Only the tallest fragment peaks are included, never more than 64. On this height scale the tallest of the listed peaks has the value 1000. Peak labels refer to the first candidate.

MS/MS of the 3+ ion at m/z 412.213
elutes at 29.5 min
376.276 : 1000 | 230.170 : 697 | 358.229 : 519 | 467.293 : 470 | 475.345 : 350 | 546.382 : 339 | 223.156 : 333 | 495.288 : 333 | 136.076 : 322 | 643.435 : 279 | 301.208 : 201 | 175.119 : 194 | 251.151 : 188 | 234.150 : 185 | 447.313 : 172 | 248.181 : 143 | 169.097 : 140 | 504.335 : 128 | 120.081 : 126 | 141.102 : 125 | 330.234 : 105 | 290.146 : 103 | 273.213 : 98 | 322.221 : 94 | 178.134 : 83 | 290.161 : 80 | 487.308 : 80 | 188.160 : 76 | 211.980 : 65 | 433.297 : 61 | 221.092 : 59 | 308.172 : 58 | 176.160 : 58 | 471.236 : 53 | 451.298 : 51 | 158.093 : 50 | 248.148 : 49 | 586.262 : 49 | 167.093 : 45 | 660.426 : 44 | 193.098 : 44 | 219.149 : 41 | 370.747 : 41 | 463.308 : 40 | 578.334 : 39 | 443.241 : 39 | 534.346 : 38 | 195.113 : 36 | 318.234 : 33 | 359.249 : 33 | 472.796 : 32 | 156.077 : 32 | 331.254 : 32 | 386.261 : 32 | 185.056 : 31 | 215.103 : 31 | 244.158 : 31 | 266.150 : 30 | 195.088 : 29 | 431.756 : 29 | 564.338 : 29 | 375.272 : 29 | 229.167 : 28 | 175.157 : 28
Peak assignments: 376.276 -> y1+, 447.313 -> y2+, 534.346 -> y3+, 251.151 -> b2+, 308.172 -> b3+, 471.236 -> b4+, 586.262 -> b5+, 359.249 -> y1-NH3+, 290.161 -> b3-H2O+, 223.156 -> a2+, 443.241 -> a4+, 136.076 -> immonium Y, 230.170 -> whole tag
Interpretation: HIGYDDSAK(+229.16) (secure, 99%)
Modifications: a TMT 6/10/11-plex tag on K9
Calculated monoisotopic mass: 1233.6193 Da
Share of listed intensity explained: 36%
Cleavages seen: 7 of 8
Neutral mass: 1233.617 Da

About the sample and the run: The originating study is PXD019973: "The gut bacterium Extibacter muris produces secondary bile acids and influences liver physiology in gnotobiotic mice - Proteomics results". Sample species: Mus musculus. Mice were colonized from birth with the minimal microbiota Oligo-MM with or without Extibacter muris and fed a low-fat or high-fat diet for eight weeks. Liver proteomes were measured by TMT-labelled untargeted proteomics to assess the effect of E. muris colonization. The peptides come from proteins digested with trypsin. MS used: Q Exactive HF.